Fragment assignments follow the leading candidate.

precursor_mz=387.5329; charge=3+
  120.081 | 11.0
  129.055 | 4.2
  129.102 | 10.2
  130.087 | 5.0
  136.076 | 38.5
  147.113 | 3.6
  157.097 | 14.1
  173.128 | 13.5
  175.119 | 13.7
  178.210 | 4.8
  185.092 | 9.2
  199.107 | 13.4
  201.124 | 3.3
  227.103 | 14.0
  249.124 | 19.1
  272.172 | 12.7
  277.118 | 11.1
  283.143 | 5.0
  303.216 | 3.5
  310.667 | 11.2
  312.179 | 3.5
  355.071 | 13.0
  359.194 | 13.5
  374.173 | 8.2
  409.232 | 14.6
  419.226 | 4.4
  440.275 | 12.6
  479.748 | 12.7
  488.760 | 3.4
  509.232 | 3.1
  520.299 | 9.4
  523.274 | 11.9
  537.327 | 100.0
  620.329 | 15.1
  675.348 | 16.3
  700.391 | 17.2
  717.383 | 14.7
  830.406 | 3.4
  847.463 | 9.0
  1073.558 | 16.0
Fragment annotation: 120.081 = imm F, 129.102 = y1-H2O, 130.087 = y1-NH3, 136.076 = imm Y, 147.113 = y1, 157.097 = a2, 185.092 = b2, 199.107 = int(PE-CO), 227.103 = int(PE), 249.124 = int(EF-CO), 277.118 = int(EF), 303.216 = y2, 374.173 = int(PEF), 440.275 = y3, 479.748 = y7-H2O^2, 488.760 = y7^2, 520.299 = y4-NH3, 537.327 = y4, 700.391 = y5, 847.463 = y6, 1073.558 = y8
Possible identities:
1. SPEFYPHRK | confident, 99%
Modifications: none; Share of listed intensity explained: 65%; Backbone bonds with an ion: 8 of 8; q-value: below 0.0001

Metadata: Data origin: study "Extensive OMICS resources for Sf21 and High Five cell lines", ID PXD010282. Organisms in this study: Spodoptera frugiperda and Trichoplusia ni. Experimental condition: strain: High Five; material: cells; extract: tryptic peptides, high pH reversed-phase prefractionated; method: MaxQuant Andromeda peak list, HCD FTMS. Enzymatic digestion was performed using trypsin. These are deconvoluted peaks, so an ion of higher charge, the precursor included, can appear at its 1+ m/z.